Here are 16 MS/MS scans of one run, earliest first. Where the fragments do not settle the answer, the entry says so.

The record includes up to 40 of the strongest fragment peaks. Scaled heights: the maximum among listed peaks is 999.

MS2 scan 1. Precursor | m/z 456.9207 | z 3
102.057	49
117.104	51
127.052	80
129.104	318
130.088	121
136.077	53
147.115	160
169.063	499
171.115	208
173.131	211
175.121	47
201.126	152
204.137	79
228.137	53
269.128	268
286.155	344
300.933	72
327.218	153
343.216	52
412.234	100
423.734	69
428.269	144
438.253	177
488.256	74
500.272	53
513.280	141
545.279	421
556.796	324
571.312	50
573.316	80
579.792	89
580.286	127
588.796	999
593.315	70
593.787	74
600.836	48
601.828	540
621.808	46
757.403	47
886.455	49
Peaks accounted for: y1 +R at 175.121 | y3 +PA at 343.216 | y6 +NDK(cam) at 757.403 | y7 +E at 886.455 | y8++ +L at 500.272 | y10++ +AA at 571.312 | b2 +VQ at 228.137 | imm E at 102.057
First choice: VQAALENDK(cam)PAR
Assignment confidence: 0.30
Other contenders: VQAALEND(cam)KPAR (prob. 0.05)

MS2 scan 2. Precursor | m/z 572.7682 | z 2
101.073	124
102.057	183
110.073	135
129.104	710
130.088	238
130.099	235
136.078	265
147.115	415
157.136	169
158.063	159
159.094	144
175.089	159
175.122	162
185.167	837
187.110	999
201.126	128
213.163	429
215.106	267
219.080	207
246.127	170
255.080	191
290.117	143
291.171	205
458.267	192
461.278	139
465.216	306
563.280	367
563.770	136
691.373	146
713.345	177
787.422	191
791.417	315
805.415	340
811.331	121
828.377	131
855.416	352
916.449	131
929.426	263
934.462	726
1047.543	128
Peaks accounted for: y1 +K at 147.115 | y5 at 713.345 | y6 +D at 828.377 | y7 +T at 929.426 | y7++ at 465.216 | b2 +DV at 215.106 | b7 at 811.331 | y1-H2O at 129.104 | y1-NH3 at 130.088 | a2 at 187.110 | imm E at 102.057 | imm H at 110.073 | imm W at 159.094
First choice: DVTDHENWK picked at isotope +1
Assignment confidence: 0.99
Mods: none | Formula: C49H70N14O18 | Theoretical neutral mass: 1142.4993 Da | Intensity explained: 38% | Bonds covered: 5 of 8

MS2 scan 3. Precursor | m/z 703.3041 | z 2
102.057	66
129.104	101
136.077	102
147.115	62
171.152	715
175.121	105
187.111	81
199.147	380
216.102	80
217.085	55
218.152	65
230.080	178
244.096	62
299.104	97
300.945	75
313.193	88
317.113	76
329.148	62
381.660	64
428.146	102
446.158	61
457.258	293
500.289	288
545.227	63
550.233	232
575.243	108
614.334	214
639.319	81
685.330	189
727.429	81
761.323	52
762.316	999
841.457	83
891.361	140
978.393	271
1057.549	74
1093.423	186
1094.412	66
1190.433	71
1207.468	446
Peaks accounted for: y1 +R at 175.121 | y4 +YN(-nh3)D at 550.233 | y6 +PD at 762.316 | y6++ at 381.660 | y7 +E at 891.361 | y8 +S at 978.393 | y9 +D at 1093.423 | y10 +N at 1207.468 | b2 +VV at 199.147 | b3 +N at 313.193 | y10-NH3 at 1190.433 | a2 at 171.152 | SE internal at 217.085 | ND internal at 230.080 | NDS-H2O internal at 299.104 | NDS internal at 317.113 | VND internal at 329.148 | NDSE internal at 446.158 | imm E at 102.057 | imm Y at 136.077
First choice: VVNDSEPDYN(-nh3)DR
Assignment confidence: 0.70

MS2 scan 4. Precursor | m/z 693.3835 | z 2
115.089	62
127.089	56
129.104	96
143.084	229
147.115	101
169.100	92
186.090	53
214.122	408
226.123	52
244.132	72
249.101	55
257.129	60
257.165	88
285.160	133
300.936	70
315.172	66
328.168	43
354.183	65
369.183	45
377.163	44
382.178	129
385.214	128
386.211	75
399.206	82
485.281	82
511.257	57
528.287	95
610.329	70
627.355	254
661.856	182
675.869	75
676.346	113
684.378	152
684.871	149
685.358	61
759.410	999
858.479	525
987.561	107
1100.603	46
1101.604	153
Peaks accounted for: no assignments
First choice: no peptide assigned

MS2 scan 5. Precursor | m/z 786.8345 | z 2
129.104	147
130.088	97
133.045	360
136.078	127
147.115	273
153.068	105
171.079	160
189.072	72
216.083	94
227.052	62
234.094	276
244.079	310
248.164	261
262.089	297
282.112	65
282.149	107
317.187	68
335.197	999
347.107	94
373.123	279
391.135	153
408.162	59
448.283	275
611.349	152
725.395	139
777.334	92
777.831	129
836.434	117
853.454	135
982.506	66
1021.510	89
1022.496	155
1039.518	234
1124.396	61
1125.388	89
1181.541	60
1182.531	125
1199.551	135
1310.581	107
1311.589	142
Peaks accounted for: no assignments
First choice: none found

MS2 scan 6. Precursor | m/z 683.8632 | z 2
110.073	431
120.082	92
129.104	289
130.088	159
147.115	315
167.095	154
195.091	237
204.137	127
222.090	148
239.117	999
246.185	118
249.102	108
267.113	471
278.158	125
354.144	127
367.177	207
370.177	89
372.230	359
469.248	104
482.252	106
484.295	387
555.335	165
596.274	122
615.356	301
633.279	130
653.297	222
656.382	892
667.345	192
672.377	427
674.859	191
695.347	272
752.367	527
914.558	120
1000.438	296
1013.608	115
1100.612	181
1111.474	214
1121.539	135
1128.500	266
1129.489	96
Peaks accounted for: y1 +K at 147.115 | y2 +V at 246.185 | y6 at 615.356 | y10 at 1100.612 | b2 +HE at 267.113 | b3 +S at 354.144 | b5 +LE(cam) at 653.297 | b6 +V at 752.367 | b10 at 1121.539 | y1-H2O at 129.104 | y1-NH3 at 130.088 | b2-H2O at 249.102 | a2 at 239.117 | precursor-H2O++ at 674.859 | PASN internal at 370.177 | PASNV internal at 469.248 | imm H at 110.073
First choice: HESLE(cam)VPASNVK
Assignment confidence: 0.60

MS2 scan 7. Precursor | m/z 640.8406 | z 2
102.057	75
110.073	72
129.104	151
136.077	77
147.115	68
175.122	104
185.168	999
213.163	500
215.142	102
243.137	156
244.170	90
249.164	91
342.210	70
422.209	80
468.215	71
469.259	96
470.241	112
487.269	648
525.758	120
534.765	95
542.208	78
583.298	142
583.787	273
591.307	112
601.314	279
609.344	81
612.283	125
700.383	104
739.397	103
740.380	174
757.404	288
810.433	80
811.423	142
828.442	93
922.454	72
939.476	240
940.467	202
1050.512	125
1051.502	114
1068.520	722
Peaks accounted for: y1 +R at 175.122 | y4 +PNT at 487.269 | y5 +N at 601.314 | y6 +V at 700.383 | y7 +G at 757.404 | y8 +A at 828.442 | y9 +E(-h2o) at 939.476 | y9++ at 470.241 | y10 +E at 1068.520 | y10++ at 534.765 | y11++ +L at 591.307 | b2 +VL at 213.163 | b3 +E at 342.210 | y4-H2O at 469.259 | y5-H2O at 583.298 | y7-H2O at 739.397 | y7-NH3 at 740.380 | y8-H2O at 810.433 | y8-NH3 at 811.423 | y9-NH3 at 922.454 | y10-H2O at 1050.512 | y10-NH3 at 1051.502 | y10-H2O++ at 525.758 | a2 at 185.168 | LE-CO internal at 215.142 | LE internal at 243.137 | imm E at 102.057
First choice: VLEE(-h2o)AGVNPNTR
Assignment confidence: 0.90
Mods: dehydration on E4 | Formula: C54H89N17O19 | Theoretical neutral mass: 1279.6521 Da | Intensity explained: 80% | Bonds covered: 9 of 11

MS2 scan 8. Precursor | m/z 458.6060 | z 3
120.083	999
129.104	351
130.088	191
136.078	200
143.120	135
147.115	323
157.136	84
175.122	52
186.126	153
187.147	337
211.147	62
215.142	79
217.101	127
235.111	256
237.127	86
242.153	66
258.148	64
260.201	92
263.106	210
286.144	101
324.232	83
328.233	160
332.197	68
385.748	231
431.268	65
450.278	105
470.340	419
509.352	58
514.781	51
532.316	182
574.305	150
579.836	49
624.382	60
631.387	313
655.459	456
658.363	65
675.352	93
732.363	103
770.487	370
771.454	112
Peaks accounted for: no assignments
First choice: unknown

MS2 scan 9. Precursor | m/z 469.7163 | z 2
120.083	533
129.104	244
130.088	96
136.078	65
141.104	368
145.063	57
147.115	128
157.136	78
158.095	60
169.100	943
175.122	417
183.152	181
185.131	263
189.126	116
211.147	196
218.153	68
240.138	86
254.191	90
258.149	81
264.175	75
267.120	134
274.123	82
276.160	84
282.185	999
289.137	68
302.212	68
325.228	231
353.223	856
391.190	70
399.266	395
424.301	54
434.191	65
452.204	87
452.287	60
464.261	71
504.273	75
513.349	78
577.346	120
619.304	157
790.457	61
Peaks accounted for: y1 +K at 147.115 | y2 +E at 276.160 | y4 +ID at 504.273 | y5 +D at 619.304 | y1-NH3 at 130.088 | y2-H2O at 258.149 | a2 at 145.063 | imm F at 120.083
First choice: N(deam)GFDIDEK
Assignment confidence: 0.75

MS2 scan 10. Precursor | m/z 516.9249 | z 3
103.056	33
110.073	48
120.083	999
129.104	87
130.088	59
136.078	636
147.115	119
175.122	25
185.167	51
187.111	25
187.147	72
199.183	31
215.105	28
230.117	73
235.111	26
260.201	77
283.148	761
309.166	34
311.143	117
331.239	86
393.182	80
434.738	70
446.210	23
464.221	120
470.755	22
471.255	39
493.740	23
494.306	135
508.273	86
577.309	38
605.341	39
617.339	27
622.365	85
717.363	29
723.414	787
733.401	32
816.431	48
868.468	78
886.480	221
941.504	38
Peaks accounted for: no assignments
First choice: no peptide assigned

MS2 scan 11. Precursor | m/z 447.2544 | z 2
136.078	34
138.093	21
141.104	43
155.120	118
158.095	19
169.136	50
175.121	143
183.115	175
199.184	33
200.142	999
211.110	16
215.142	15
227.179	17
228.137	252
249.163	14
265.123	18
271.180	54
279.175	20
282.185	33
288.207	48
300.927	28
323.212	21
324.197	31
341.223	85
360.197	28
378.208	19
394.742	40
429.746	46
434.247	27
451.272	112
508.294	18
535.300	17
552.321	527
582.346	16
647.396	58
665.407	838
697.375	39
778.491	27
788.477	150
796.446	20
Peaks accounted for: y1 +R at 175.121 | y2 +I at 288.207 | y4 +FF at 582.346 | y5 +D at 697.375 | y6 +V at 796.446 | y1-NH3 at 158.095 | y2-NH3 at 271.180 | a2 at 169.136
First choice: PVDFFIR
Assignment confidence: 0.85
Mods: none | Formula: C44H64N10O10 | Theoretical neutral mass: 892.4807 Da | Intensity explained: 9% | Bonds covered: 5 of 6

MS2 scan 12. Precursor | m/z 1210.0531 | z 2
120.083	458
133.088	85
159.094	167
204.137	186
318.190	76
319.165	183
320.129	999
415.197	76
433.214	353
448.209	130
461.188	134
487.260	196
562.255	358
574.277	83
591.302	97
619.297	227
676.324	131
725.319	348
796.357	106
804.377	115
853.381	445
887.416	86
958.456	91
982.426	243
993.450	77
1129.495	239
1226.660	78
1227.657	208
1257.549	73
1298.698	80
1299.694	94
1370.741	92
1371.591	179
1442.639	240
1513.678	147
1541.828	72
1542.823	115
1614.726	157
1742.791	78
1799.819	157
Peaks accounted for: y2 +GK at 204.137 | y3 +D at 319.165 | y4 +E at 448.209 | y5 +N at 562.255 | y6 +Y at 725.319 | y7 +A at 796.357 | y8 +G at 853.381 | y9 +E at 982.426 | y10 +F at 1129.495 | y11 +Q at 1257.549 | y12 +N at 1371.591 | y13 +A at 1442.639 | y14 +A at 1513.678 | y15 +T at 1614.726 | y17 +GA at 1742.791 | y18 +G at 1799.819 | y19++ +W at 993.450 | b3 +DGF at 320.129 | b4 +L at 433.214 | b5 +W at 619.297 | b6 +G at 676.324 | b8 +GA at 804.377 | b9-H2O at 887.416 | b10-H2O at 958.456 | a5 at 591.302 | imm F at 120.083 | imm W at 159.094
First choice: DGFLWGGATAANQFEGAYNEDGK picked at isotope +1
Assignment confidence: 0.99
Mods: none | Formula: C107H148N28O37 | Theoretical neutral mass: 2417.0560 Da | Intensity explained: 81% | Bonds covered: 18 of 22

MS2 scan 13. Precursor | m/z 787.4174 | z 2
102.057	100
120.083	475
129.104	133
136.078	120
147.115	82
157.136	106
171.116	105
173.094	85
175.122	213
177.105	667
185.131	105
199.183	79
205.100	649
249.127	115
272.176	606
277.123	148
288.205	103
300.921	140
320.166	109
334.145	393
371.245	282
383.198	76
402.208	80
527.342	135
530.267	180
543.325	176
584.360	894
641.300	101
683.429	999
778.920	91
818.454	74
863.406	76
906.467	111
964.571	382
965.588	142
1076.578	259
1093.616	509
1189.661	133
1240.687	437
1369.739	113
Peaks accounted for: y1 +R at 175.122 | y2 +P at 272.176 | y3 +V at 371.245 | y5 +GV at 527.342 | y6 +G at 584.360 | y7 +V at 683.429 | y10 +N(-nh3)AI at 964.571 | y11 +E at 1093.616 | y12 +F at 1240.687 | y13 +E at 1369.739 | b2 +GF at 205.100 | b3 +E at 334.145 | a2 at 177.105 | AI-CO internal at 157.136 | AI internal at 185.131 | FE-CO internal at 249.127 | FE internal at 277.123 | imm E at 102.057 | imm F at 120.083
First choice: GFEFEN(-nh3)AIVGGVVPR
Assignment confidence: 0.70

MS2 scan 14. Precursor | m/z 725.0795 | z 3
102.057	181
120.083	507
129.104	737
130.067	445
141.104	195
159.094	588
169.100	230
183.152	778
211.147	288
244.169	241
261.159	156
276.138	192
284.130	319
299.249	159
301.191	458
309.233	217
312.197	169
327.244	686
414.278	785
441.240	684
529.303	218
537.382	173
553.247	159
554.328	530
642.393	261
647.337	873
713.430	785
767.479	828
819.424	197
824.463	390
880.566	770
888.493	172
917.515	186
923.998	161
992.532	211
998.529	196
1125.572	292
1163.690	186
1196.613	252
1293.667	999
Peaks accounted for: y2 +PK at 244.169 | y3 +G at 301.191 | y4 +I at 414.278 | y5 +D at 529.303 | y6 +L at 642.393 | y7 +A at 713.430 | y8 +E(-h2o) at 824.463 | y10 +DW at 1125.572 | y11 +A at 1196.613 | y12 +P at 1293.667 | y12++ at 647.337 | y17++ at 923.998 | b3 +KVV at 327.244 | b5 +PI at 537.382 | b7 +TE at 767.479 | b8 +I at 880.566 | b11 +PAD at 1163.690 | y1-H2O at 129.104 | y9-H2O at 992.532 | b2-NH3 at 211.147 | b3-H2O at 309.233 | a3 at 299.249 | PA-CO internal at 141.104 | PA internal at 169.100 | PAD internal at 284.130 | PIT internal at 312.197 | PITE internal at 441.240 | PITEI internal at 554.328 | imm E at 102.057 | imm W at 159.094
First choice: KVVPITEIPADWE(-h2o)ALDIGPK
Assignment confidence: 0.90
Mods: dehydration on E13 | Formula: C102H161N23O29 | Theoretical neutral mass: 2172.1831 Da | Intensity explained: 81% | Bonds covered: 14 of 19

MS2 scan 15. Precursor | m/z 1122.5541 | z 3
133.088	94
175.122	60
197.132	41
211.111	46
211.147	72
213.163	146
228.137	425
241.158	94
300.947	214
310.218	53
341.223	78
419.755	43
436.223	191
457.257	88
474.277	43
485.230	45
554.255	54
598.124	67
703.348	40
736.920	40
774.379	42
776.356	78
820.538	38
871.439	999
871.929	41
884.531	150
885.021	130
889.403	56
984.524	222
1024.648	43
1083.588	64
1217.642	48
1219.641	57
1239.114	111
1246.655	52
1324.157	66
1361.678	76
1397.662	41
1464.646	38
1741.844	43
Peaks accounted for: y1 +R at 175.122 | y4 +APN at 457.257 | y23++ at 1239.114 | y25++ +GI at 1324.157 | b2 +(+26)-TL at 241.158 | b4 +ED at 485.230 | b7 +SFG at 776.356 | b5-H2O at 554.255 | b8-H2O at 871.439 | a2 at 213.163
First choice: (+26)-TLEDSFGITSGLMTTIHAYTGDQNTLDAPNR
Assignment confidence: 0.35

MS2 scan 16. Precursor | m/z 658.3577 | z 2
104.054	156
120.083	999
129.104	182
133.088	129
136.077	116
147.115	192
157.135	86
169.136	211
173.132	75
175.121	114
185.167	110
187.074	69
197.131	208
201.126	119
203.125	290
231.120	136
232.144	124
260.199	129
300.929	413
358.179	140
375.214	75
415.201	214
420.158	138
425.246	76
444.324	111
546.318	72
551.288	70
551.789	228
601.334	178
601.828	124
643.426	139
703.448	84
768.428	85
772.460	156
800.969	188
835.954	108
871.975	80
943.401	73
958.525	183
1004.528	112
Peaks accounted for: y1 +K at 147.115 | y2 +L at 260.199 | y4 +AI at 444.324 | y6 +AQ at 643.426 | y7 +E at 772.460 | y9 +GE at 958.525 | b3 +LN(-nh3)F at 358.179 | b4 +G at 415.201 | b9 at 943.401 | y1-H2O at 129.104 | imm F at 120.083
First choice: LN(-nh3)FGEEAQAILK
Assignment confidence: 0.70

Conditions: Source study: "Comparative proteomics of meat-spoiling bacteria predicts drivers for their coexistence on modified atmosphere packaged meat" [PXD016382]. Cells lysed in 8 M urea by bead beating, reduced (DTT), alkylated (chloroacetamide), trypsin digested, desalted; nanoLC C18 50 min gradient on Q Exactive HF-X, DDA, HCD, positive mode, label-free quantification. Recorded for this sample: material: bacterial cells; medium: meat simulation medium; time: exponential growth phase. Enzyme used for proteolysis: trypsin. Instrument and fragmentation method: Q Exactive HF-X, HCD.